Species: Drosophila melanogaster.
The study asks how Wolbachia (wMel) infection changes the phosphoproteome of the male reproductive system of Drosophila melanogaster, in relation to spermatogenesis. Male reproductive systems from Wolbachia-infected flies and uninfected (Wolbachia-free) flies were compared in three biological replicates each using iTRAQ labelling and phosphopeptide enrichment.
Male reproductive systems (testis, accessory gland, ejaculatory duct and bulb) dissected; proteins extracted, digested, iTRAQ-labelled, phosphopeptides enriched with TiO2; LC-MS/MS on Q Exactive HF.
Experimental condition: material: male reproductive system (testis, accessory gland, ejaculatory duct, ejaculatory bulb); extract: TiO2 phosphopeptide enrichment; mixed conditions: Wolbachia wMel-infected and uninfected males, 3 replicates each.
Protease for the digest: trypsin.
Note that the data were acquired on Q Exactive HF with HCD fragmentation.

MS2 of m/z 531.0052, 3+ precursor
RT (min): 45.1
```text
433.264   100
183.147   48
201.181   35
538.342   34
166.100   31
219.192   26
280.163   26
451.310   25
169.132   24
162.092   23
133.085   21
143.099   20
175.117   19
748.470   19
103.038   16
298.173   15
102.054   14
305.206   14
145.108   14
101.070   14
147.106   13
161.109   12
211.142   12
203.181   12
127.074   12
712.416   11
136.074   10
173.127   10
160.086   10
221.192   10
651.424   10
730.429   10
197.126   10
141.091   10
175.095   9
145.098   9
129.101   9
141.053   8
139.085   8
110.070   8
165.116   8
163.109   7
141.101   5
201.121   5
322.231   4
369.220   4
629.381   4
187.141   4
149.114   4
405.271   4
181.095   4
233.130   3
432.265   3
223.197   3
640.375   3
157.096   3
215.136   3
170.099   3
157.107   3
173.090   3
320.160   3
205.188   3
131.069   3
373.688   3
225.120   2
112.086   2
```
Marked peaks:
mz,ion
451.31,y1 +K(+304.21)
538.34,y2 +S
651.42,y3 +I
748.47,y4 +P
433.26,b1 +(+304.21)-Q
629.38,b3 +PV
730.43,b4 +T
712.42,b4-18
405.27,a1
280.16,int(PVT-18)
298.17,int(PVT)
101.07,imm(Q)
305.21,tag ion
Top candidate: (+304.21)-QPVTLPISK(+304.21) (confidence 99%)
Modifications: an iTRAQ 8-plex tag on the N-terminus and an iTRAQ 8-plex tag on K9; Molecular formula: C59[13C]14H127N17[15N]2O19; Bond coverage: 7 of 8; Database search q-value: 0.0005; Measured neutral mass: 1589.994 Da; Order not shown by the fragments: P2-V3